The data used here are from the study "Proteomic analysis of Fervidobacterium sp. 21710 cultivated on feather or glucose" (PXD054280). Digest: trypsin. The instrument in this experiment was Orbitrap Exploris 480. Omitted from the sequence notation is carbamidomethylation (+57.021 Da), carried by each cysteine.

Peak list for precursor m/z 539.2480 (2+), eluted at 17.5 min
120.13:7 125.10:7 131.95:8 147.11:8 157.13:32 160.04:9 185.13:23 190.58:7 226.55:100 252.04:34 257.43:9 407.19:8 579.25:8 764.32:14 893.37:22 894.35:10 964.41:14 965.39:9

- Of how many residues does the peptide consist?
  Residues: 10.

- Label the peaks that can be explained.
  147.11 y1
157.13 a2
185.13 b2
407.19 y3
579.25 y5
764.32 y7
893.37 y8
964.41 y9

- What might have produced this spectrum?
  * LAEANGDMEK (0.99)